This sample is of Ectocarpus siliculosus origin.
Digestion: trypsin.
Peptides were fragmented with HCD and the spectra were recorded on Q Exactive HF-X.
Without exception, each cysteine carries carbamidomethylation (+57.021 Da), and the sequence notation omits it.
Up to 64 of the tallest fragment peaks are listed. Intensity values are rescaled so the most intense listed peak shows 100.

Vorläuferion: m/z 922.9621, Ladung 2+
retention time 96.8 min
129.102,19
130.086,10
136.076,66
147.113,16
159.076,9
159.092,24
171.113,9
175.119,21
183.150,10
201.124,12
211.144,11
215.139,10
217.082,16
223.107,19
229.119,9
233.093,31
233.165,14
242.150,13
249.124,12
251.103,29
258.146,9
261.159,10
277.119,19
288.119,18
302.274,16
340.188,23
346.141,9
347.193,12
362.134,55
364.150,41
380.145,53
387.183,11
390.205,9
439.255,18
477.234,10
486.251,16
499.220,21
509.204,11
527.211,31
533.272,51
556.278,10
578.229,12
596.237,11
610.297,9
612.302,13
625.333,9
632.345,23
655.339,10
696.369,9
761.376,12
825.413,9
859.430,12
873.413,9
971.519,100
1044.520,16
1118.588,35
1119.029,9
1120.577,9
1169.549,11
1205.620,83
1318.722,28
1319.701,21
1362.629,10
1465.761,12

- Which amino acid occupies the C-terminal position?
  Lysine (K)

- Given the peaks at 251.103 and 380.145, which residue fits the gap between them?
  They sit 129.042 apart, and that matches glutamate (E) (residue mass 129.043).

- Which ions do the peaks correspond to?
  m/z 147.113: y1 +K
m/z 347.193: y3 +AE
m/z 533.272: y4 +W
m/z 632.345: y5 +V
m/z 761.376: y6 +E
m/z 971.519: y8 +PI
m/z 1118.588: y9 +F
m/z 1205.620: y10 +S
m/z 1318.722: y11 +I
m/z 1465.761: y12 +F
m/z 251.103: b2 +YS
m/z 380.145: b3 +E
m/z 527.211: b4 +F
m/z 129.102: y1-H2O
m/z 130.086: y1-NH3
m/z 258.146: y2-H2O
m/z 233.093: b2-H2O
m/z 362.134: b3-H2O
m/z 509.204: b4-H2O
m/z 223.107: a2
m/z 499.220: a4
m/z 183.150: internal PI-CO
m/z 201.124: internal IS
m/z 211.144: internal PI
m/z 217.082: internal SE
m/z 229.119: internal EV
m/z 233.165: internal FI-CO
m/z 249.124: internal EF-CO
m/z 261.159: internal FI
m/z 277.119: internal EF
m/z 340.188: internal PIE
m/z 346.141: internal SEF-H2O
m/z 364.150: internal SEF
m/z 390.205: internal EFI
m/z 439.255: internal PIEV
m/z 477.234: internal SEFI
m/z 625.333: internal PIEVW
m/z 696.369: internal PIEVWA
m/z 136.076: Y immonium
m/z 159.092: W immonium

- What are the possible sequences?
  YSEFISFPIEVWAEK, confident, 99%

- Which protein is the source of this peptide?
  Heat shock protein 90 (HSP1, D7G843), residues 300 to 314.

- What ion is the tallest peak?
  That's y8 at m/z 971.519, in other words the last 8 residues (PIEVWAEK), charge 1+.